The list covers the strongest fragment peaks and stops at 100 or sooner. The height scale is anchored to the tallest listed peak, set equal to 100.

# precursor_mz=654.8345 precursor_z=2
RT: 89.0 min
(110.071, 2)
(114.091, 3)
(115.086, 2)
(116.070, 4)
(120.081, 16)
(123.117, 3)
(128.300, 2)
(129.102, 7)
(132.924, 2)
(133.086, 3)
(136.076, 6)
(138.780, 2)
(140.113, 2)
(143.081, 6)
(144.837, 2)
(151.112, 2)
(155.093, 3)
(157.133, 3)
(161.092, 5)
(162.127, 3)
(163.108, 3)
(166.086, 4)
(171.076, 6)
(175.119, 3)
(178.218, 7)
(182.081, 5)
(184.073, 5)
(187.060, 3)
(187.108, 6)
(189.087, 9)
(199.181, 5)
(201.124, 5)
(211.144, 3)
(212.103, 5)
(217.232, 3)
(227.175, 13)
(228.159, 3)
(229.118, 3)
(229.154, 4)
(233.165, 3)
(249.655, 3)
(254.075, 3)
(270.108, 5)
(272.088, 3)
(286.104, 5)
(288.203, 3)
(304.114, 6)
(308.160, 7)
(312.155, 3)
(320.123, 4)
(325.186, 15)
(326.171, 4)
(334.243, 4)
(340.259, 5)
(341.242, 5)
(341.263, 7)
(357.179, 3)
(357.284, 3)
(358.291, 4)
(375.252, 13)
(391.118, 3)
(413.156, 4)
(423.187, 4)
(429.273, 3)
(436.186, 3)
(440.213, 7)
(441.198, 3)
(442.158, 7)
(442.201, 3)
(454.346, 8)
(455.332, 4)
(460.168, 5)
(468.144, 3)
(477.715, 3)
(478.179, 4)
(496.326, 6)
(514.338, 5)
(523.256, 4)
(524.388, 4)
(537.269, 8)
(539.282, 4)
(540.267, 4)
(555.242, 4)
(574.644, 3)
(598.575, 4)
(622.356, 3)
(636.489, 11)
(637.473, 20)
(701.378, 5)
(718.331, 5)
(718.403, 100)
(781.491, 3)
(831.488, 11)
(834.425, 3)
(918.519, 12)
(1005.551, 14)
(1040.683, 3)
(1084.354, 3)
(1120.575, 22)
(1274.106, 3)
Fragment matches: y1 175.12, y2 288.20, y5 718.40, y6 831.49, y7 918.52, y8 1005.55, y9 1120.58, b2 189.09, b3 304.11, b5 478.18, y5-17 701.38, b2-18 171.08, b3-18 286.10, b5-18 460.17, a2 161.09, imm(F) 120.08
Candidates: {"STDSSIPWFLR": "firm"}
Modifications: none
Bond coverage: 7 of 10
Protein match: Zinc finger protein 410 (ZNF410, Q86VK4)
Measured neutral mass: 1307.654 Da
Stretches of unproven order: S1-T2, P7-F9

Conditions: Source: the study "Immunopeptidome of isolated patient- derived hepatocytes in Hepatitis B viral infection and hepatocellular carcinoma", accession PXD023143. Organism: Homo sapiens. Sample details: extract: HLA-I bound peptides (immunoprecipitation). Keep in mind that nobody digested this sample with a protease before measuring it. The peptide ions were fragmented by HCD; the mass spectrometer was Orbitrap Fusion Lumos.